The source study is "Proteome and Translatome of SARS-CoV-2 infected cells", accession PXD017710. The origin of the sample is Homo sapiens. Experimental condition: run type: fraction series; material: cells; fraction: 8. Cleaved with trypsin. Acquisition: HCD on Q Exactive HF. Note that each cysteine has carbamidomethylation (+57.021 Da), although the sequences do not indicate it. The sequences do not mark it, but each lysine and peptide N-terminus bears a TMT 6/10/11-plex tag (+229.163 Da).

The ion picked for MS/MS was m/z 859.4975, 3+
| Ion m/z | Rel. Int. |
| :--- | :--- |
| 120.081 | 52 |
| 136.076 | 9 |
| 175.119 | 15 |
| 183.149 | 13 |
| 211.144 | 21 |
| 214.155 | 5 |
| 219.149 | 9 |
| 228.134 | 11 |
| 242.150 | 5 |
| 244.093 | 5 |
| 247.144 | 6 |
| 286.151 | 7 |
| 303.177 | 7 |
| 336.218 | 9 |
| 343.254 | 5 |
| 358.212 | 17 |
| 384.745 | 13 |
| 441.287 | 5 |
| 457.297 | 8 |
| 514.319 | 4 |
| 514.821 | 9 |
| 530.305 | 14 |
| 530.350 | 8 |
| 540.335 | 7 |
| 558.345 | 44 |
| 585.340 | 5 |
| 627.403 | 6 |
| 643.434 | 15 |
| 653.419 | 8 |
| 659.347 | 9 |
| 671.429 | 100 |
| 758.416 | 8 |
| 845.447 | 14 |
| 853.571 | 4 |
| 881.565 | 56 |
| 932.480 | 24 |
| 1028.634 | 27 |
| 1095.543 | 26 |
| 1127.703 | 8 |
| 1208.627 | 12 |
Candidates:
* LNTIPLFVQLLYSSVENIQR (99%)
Modified residues: only the fixed ones
Elemental formula: C116[13C]4H195N28[15N]O33
Calculated monoisotopic mass: 2575.4577 Da
Intensity explained: 93%
Bond coverage: 16 of 19
Protein match: Junction plakoglobin (JUP, P14923)
Organism: Homo sapiens
Order not fixed by the main ion series: P5-L6, Q9-L10, N17-I18
Annotation: 175.119 y1 | 303.177 y2 | 530.305 y4 | 659.347 y5 | 758.416 y6 | 845.447 y7 | 932.480 y8 | 1095.543 y9 | 1208.627 y10 | 343.254 b1 | 457.297 b2 | 558.345 b3 | 671.429 b4 | 881.565 b6 | 1028.634 b7 | 1127.703 b8 | 286.151 y2-NH3 | 540.335 b3-H2O | 653.419 b4-H2O | 530.350 a3 | 643.434 a4 | 853.571 a6 | 183.149 int IP-CO | 211.144 int IP | 214.155 int QL-CO | 219.149 int FV-CO | 228.134 int VQ | 242.150 int QL | 244.093 int EN | 247.144 int FV | 358.212 int PLF | 585.340 int PLFVQ | 120.081 F immonium | 136.076 Y immonium